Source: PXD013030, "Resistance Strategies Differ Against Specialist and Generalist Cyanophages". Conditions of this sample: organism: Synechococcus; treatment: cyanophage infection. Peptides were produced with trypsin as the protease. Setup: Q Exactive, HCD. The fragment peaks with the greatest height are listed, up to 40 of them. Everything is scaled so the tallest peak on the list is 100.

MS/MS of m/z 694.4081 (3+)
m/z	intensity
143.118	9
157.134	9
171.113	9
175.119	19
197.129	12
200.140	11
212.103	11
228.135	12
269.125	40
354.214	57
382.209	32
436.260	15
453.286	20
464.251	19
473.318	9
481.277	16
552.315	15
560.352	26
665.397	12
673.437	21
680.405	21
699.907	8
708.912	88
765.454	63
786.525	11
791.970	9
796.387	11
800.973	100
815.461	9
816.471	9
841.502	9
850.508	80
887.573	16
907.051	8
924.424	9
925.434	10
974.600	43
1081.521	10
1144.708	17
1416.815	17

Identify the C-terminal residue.
Arginine [R].

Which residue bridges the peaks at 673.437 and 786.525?
Observed difference: 113.088. Matching residue: leucine or isoleucine (L/I). Residue mass: 113.084.

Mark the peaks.
y(1) (175.119) | y(4) (473.318) | y(5) (560.352) | y(6) (673.437) | y(7) (786.525) | y(8) (887.573) | y(9) (974.600) | y(11) (1144.708) | y(14)++ (680.405) | y(15) (1416.815) | y(15)++ (708.912) | y(16)++ (765.454) | y(17)++ (800.973) | y(18)++ (850.508) | y(19)++ (907.051) | b(3) (269.125) | b(4) (382.209) | b(5) (481.277) | b(6) (552.315) | b(7) (665.397) | y(3)-NH3++ (200.140) | y(15)-H2O++ (699.907) | y(17)-H2O++ (791.970) | y(18)-H2O++ (841.502) | b(5)-NH3 (464.251) | a(4) (354.214) | int. VA-CO (143.118) | int. VA (171.113) | int. PN (212.103) | int. NI (228.135)

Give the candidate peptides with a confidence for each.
{"GPNIVAIGGGTGLSTLLSGLKR": "very strong"}

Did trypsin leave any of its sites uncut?
No cut occurred after K21, so the count is 1.

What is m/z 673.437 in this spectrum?
m/z: 673.437 | Ion: y(6) | Description: the last 6 residues (LSGLKR), charge 1+

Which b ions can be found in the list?
b3, b4, b5, b6 and b7.

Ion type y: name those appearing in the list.
y1, y4, y5, y6, y7, y8, y9, y11, y14, y15, y16, y17, y18 and y19.